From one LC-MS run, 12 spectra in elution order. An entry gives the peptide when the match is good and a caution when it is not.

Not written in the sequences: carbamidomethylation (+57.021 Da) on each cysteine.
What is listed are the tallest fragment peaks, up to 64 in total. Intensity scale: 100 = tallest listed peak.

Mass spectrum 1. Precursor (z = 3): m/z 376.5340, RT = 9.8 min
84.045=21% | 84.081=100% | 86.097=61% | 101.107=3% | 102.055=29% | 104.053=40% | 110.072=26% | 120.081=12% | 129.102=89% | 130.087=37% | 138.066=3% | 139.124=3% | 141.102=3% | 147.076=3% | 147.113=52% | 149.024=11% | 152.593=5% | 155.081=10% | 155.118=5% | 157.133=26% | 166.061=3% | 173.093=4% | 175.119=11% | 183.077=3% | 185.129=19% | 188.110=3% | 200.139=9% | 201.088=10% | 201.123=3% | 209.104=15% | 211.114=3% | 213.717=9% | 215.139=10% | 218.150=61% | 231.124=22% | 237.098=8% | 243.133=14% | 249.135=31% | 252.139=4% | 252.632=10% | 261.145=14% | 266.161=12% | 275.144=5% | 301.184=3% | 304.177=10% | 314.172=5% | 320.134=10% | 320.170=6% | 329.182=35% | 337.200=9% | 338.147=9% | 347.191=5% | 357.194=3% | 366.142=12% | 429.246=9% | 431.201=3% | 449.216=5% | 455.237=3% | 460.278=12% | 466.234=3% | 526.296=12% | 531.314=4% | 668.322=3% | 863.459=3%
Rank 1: unknown

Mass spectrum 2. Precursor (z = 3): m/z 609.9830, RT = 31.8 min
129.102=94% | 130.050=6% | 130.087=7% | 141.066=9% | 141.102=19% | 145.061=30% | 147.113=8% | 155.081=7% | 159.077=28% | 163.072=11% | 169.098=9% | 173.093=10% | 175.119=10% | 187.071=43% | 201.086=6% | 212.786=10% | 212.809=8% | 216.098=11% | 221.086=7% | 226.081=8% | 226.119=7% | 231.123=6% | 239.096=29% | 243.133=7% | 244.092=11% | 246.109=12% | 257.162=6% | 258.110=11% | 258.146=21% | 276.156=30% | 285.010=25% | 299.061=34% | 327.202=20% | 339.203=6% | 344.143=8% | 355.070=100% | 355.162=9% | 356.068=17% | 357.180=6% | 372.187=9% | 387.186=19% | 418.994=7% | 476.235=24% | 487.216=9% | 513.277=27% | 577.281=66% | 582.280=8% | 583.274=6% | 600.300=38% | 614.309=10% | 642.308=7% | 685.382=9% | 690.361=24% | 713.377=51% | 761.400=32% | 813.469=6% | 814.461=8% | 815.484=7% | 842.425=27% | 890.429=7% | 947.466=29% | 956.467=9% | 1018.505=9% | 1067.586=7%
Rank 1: VKAVGEEPAGE(+14.02)GLTAEEK
Est. probability: 40%
Runners-up: something else 60%
Ion assignments: 129.102 [y1-H2O], 130.087 [y1-NH3], 141.102 [b3-H2O(2+)], 147.113 [y1], 226.119 [internal PAG], 258.110 [internal GE(+14.02)G], 258.146 [y2-H2O], 276.156 [y2], 355.162 [internal EPAG], 387.186 [y3-H2O], 476.235 [y4], 577.281 [y5], 685.382 [a7], 690.361 [y6], 713.377 [b7], 947.466 [y9], 1018.505 [y10]

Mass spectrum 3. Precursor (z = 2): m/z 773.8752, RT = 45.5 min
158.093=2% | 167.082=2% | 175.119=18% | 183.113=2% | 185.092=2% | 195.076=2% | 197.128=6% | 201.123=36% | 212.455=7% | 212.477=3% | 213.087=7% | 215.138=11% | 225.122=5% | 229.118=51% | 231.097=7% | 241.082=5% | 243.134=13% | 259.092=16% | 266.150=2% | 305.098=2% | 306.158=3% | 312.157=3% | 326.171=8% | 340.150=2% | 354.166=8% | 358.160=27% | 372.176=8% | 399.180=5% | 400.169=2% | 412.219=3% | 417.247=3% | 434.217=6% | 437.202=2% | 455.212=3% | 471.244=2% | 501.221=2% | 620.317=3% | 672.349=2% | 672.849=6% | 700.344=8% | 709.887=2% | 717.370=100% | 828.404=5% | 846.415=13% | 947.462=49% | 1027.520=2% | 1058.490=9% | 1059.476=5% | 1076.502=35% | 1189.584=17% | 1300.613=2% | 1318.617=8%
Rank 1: not identified

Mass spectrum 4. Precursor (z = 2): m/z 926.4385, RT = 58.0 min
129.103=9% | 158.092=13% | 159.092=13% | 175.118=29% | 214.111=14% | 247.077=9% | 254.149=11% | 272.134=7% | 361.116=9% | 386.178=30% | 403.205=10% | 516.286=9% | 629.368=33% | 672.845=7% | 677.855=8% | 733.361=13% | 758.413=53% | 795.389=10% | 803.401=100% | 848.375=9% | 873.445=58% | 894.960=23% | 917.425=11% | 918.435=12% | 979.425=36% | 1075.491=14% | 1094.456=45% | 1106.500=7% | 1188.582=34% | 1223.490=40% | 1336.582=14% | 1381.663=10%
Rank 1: unknown

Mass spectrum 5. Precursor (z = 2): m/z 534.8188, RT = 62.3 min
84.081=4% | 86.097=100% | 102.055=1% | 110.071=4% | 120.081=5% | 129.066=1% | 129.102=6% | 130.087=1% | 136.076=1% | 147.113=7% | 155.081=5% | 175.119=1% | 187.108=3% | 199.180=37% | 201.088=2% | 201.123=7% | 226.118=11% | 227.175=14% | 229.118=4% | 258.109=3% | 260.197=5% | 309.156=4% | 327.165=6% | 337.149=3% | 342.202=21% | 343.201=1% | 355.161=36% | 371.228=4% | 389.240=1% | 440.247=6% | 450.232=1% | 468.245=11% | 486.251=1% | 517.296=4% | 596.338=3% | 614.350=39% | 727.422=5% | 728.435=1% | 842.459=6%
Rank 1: unknown

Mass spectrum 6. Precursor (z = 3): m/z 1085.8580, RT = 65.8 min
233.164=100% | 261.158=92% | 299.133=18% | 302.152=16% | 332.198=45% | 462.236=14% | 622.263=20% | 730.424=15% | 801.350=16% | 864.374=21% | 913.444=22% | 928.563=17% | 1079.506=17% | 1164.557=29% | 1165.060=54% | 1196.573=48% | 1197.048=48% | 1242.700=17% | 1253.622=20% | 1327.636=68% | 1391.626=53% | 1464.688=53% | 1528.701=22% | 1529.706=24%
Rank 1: LFATTNTIGLGDTSGLYHGTQQINQGQM(+15.99)DR isolated at M+2
Est. probability: 55%
Runners-up: something else 45%
Ion assignments: 233.164 [a2], 261.158 [b2], 332.198 [b3], 622.263 [y5], 864.374 [y7], 1079.506 [prec-NH3(3+)], 1164.557 [y22-CH4SO(2+)], 1165.060 [y22-CH4SO(2+) isotope], 1196.573 [y22(2+)], 1327.636 [y12-CH4SO], 1391.626 [y12], 1528.701 [y13], 1529.706 [y13 isotope]

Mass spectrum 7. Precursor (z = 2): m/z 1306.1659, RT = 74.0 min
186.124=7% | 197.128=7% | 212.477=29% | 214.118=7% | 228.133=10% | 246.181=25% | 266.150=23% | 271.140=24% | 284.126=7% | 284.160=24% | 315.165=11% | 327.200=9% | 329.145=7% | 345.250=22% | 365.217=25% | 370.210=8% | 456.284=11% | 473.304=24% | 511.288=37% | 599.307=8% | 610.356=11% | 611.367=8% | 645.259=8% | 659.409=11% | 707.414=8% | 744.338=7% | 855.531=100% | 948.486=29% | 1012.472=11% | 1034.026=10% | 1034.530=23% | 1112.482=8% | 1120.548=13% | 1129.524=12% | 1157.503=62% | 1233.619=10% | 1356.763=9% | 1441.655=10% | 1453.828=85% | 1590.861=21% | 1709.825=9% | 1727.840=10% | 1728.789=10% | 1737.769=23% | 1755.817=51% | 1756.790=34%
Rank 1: GVNVDCVFEHPGETTIPVSVQVVK isolated at M+1
Est. probability: 99%
Ion assignments: 186.124 [internal VN-CO], 197.128 [internal PV], 214.118 [internal VN], 228.133 [internal VQ], 246.181 [y2], 266.150 [internal PVS-H2O], 271.140 [b3], 284.126 [internal PGE], 284.160 [internal PVS], 315.165 [internal SVQ], 327.200 [internal VQV], 329.145 [internal NVD], 345.250 [y3], 370.210 [b4], 456.284 [y4-NH3], 473.304 [y4], 511.288 [internal PVSVQ], 599.307 [internal PGETTI], 610.356 [internal PVSVQV], 645.259 [b6], 659.409 [y6], 744.338 [b7], 855.531 [y8], 1157.503 [b10], 1356.763 [y13], 1453.828 [y14], 1590.861 [y15], 1737.769 [b16-H2O], 1755.817 [b16]

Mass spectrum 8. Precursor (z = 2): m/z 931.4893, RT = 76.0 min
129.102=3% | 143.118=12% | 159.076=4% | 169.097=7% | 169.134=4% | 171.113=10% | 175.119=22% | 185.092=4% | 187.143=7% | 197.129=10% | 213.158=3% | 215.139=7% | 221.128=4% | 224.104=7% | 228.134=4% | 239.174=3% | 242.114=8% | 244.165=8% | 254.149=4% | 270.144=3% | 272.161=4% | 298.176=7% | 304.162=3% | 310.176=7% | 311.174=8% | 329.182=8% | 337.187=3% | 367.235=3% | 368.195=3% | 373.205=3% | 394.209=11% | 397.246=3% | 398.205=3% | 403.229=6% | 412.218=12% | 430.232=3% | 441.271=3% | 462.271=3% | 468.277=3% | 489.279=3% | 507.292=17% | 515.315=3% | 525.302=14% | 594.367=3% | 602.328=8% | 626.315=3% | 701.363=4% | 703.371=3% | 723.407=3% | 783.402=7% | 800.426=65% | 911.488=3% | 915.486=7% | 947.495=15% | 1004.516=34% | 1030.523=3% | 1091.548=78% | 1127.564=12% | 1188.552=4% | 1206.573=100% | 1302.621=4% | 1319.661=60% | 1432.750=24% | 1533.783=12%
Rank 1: unknown

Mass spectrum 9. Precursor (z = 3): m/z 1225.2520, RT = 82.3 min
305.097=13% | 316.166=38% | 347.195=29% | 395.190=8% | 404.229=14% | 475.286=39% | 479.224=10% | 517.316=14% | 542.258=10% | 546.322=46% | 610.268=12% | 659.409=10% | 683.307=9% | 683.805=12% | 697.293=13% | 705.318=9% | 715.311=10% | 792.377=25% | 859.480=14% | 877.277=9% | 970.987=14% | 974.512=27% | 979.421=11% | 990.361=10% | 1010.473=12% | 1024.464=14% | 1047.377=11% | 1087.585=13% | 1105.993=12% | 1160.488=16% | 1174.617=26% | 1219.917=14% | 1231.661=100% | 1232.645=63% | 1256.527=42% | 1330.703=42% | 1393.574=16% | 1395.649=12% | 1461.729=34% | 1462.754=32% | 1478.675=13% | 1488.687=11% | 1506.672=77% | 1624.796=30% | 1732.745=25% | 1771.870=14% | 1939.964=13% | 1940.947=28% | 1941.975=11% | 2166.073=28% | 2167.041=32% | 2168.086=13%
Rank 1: AFKGLCN(+0.98)GEYDHLPEPAFYMVGSIDEAIAKAEK isolated at M+2
Est. probability: 90%
Ion assignments: 316.166 [internal PAF], 347.195 [y3], 395.190 [internal PEPA], 404.229 [b4], 475.286 [y4], 479.224 [internal PAFY], 517.316 [b5], 542.258 [internal PEPAF], 546.322 [y5], 610.268 [internal PAFYM], 659.409 [y6], 697.293 [b12(2+)], 705.318 [internal PEPAFY], 792.377 [b7], 859.480 [y8], 974.512 [y9], 1024.464 [b18(2+)], 1087.585 [y10], 1105.993 [b19(2+)], 1174.617 [y11], 1231.661 [y12], 1256.527 [b11], 1330.703 [y13], 1393.574 [b12], 1478.675 [a13], 1488.687 [b13-H2O], 1506.672 [b13], 1624.796 [y15], 1732.745 [b15], 1771.870 [y16], 1939.964 [y18], 2166.073 [y20]

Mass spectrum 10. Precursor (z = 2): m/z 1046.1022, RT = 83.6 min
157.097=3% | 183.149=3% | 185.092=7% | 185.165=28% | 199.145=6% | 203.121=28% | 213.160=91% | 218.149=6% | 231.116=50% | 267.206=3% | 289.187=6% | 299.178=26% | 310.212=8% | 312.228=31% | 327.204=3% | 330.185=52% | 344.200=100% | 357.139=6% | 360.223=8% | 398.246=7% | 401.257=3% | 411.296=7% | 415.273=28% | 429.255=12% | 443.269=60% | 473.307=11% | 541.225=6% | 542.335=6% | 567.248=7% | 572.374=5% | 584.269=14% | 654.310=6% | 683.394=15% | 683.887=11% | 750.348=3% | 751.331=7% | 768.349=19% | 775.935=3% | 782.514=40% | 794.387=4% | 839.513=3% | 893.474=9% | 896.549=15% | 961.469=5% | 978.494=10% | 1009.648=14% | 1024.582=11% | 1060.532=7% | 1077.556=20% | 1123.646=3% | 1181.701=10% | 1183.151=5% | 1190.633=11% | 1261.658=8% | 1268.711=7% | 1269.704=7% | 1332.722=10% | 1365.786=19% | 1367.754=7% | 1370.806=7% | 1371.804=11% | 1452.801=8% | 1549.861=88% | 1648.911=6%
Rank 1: IVMVVPSP(+15.99)GGELNPLVLAAAK
Est. probability: 45%
Runners-up: something else 55%
Ion assignments: 157.097 [internal PS-CO], 185.092 [internal PS], 185.165 [a2], 199.145 [internal VV], 203.121 [internal VM-CO], 213.160 [b2], 218.149 [y2], 231.116 [internal VM], 289.187 [y3], 310.212 [internal PLV], 327.204 [internal LAAA], 330.185 [internal VMV], 344.200 [b3], 357.139 [internal P(+15.99)GGE], 360.223 [y4], 415.273 [a4], 429.255 [internal VMVV], 443.269 [b4], 473.307 [y5], 541.225 [internal PSP(+15.99)GGE], 542.335 [b5], 572.374 [y6], 584.269 [internal P(+15.99)GGELN], 683.394 [y14(2+)], 782.514 [y8], 896.549 [y9], 1009.648 [y10], 1365.786 [y14], 1452.801 [y15], 1549.861 [y16], 1648.911 [y17]

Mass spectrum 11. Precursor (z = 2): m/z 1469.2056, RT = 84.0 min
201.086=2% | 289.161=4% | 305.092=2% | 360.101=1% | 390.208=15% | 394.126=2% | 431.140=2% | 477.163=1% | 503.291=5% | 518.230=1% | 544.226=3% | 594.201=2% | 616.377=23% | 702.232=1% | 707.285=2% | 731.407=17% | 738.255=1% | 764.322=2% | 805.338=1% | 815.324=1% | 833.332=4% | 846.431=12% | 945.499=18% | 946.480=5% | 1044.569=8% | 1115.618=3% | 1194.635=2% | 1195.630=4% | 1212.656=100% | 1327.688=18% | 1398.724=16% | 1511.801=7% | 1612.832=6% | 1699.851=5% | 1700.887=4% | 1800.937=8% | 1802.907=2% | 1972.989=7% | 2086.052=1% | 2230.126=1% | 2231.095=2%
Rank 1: IAEDDFGSLGDTSTLSDPAVVDDLITNR isolated at M+1
Est. probability: 90%
Ion assignments: 201.086 [internal AE], 289.161 [y2], 360.101 [internal EDD], 390.208 [y3], 431.140 [internal AEDD], 503.291 [y4], 544.226 [b5], 616.377 [y5], 731.407 [y6], 846.431 [y7], 945.499 [y8], 1044.569 [y9], 1115.618 [y10], 1194.635 [y11-H2O], 1195.630 [y11-NH3], 1212.656 [y11], 1327.688 [y12]

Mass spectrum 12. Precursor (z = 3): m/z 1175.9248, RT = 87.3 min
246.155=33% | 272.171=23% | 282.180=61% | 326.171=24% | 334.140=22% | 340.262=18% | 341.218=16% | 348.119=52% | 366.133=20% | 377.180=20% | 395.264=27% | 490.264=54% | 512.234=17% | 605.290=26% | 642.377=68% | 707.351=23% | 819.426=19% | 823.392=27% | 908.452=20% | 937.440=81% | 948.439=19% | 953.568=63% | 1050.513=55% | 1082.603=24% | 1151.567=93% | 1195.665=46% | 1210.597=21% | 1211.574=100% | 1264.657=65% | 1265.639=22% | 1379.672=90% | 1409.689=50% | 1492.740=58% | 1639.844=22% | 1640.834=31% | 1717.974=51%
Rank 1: GEGGSAPAILVAQKGEGEYAFLDLTLNAFDLSDR isolated at M+1
Est. probability: 85%
Runners-up: something else 15%
Ion assignments: 282.180 [internal PAI], 334.140 [internal AFD], 377.180 [y3], 395.264 [internal PAIL], 490.264 [y4], 605.290 [y5], 823.392 [y7], 937.440 [y8], 1050.513 [y9], 1151.567 [y10], 1264.657 [y11], 1379.672 [y12], 1492.740 [y13], 1639.844 [y14], 1640.834 [y14 isotope]

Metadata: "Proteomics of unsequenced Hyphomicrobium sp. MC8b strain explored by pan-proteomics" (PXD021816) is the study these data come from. The material is from Hyphomicrobium sp. MC8b. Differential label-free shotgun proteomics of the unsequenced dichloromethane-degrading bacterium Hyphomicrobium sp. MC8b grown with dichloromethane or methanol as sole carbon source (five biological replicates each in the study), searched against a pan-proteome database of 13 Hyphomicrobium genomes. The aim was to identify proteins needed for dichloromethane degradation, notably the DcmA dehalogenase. Recorded for this sample: strain: MC8b; material: cells; medium: mineral minimal medium; time: exponential phase; genome: PRJEB40967. Peptides were generated by digestion with trypsin. Instrument = Q Exactive HF.